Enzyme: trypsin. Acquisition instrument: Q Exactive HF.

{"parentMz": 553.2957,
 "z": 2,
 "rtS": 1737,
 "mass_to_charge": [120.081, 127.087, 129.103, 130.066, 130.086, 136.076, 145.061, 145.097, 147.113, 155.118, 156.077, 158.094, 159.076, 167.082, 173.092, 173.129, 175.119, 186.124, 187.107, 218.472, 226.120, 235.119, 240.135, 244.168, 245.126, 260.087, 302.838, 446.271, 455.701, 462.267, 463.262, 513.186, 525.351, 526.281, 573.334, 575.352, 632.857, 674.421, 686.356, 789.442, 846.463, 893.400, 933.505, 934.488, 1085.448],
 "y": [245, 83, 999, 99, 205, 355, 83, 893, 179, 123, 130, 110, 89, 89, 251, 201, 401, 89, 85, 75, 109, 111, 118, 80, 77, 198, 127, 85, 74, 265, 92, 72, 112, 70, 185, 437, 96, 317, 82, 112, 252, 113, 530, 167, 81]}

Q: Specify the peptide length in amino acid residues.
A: Residues: 11.

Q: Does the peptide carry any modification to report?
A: No, nothing to report.

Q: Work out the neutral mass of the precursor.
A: In daltons, 1104.577, from (m/z − 1.00728) × 2.

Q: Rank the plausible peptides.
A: TASGDVITVSR
Probability: 99%

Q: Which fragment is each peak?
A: y1 = 175.12, y4 = 462.27, y5 = 575.35, y6 = 674.42, y7 = 789.44, y8 = 846.46, y9 = 933.51, b2 = 173.09, y1-NH3 = 158.09, y2-NH3 = 245.13, a2 = 145.10, int(SG) = 145.06, int(AS) = 159.08, int(VS) = 187.11, int(SGD) = 260.09

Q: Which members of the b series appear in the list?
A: b2.